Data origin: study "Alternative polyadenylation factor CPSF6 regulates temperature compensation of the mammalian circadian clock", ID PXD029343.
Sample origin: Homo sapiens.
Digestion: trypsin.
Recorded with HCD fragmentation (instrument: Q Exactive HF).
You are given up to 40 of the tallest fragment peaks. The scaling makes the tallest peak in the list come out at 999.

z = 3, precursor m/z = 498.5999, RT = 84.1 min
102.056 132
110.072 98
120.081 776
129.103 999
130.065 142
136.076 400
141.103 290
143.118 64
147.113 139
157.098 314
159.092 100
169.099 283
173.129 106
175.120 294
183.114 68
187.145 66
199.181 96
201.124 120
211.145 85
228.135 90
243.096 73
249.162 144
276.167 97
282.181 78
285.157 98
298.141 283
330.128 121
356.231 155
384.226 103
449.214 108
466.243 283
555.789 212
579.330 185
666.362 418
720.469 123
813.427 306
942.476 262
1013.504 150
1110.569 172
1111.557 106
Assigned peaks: 175.120 [y1 +R] | 276.167 [y2 +T] | 466.243 [y3 +W(kyn)] | 579.330 [y4 +I] | 666.362 [y5 +S] | 813.427 [y6 +F] | 942.476 [y7 +E] | 1013.504 [y8 +A] | 1110.569 [y9 +P] | 555.789 [y9^2] | 157.098 [b2 +GV] | 228.135 [b3 +A] | 285.157 [b4 +G] | 384.226 [b5 +V] | 449.214 [y3-NH3] | 129.103 [a2] | 356.231 [a5] | 141.103 [PA-CO internal] | 169.099 [PA internal] | 173.129 [SI-CO internal] | 183.114 [SI-H2O internal] | 201.124 [SI internal] | 298.141 [PAE internal] | 102.056 [Imm-E] | 120.081 [Imm-F] | 159.092 [Imm-W]
Best candidate: GVAGVPAEFSIW(kyn)TR
Chance of being right: 0.90
Modifications: oxidation to kynurenine on W12 | Error: +7.0 ppm | Intensity explained: 79% | Backbone bonds with an ion: 12 of 13 | Species: Homo sapiens | Observed mass: 1492.778 Da | Order not fixed by the main ion series: G1-V2